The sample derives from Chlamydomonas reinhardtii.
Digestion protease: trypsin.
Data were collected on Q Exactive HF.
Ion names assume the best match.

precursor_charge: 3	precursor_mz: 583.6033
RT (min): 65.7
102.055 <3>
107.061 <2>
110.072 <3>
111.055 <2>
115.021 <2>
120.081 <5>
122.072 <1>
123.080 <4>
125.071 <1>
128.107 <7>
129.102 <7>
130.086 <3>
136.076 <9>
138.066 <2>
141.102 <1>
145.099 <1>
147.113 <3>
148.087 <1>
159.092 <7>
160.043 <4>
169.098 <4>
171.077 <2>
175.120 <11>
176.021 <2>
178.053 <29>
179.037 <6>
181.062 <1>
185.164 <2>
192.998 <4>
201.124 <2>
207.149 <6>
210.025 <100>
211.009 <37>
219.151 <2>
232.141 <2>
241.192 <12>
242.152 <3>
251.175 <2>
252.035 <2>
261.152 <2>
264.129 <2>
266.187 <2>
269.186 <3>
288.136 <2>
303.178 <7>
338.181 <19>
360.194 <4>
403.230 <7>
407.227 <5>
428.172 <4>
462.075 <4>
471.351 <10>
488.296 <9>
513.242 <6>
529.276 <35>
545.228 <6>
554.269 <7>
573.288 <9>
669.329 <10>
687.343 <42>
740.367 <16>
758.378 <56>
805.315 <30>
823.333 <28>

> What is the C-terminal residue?
That is arginine (R).

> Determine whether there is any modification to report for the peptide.
No, none.

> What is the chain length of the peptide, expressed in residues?
A total of 15 residues.

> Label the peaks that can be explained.
175.120 [y1] | 303.178 [y2] | 529.276 [y4] | 687.343 [y6] | 758.378 [y7] | 545.228 [b4] | 823.333 [b6] | 669.329 [y6-H2O] | 740.367 [y7-H2O] | 805.315 [b6-H2O] | 141.102 [int PA-CO] | 169.098 [int PA] | 288.136 [int TW] | 102.055 [immonium E] | 136.076 [immonium Y] | 159.092 [immonium W]

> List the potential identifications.
#1 QTWEYDPAAGTPEQR [probable, 95%]

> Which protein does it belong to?
Terpene cyclase/mutase family member (CHLRE_01g011100v5, A0A2K3E5J2), residues 25 to 39.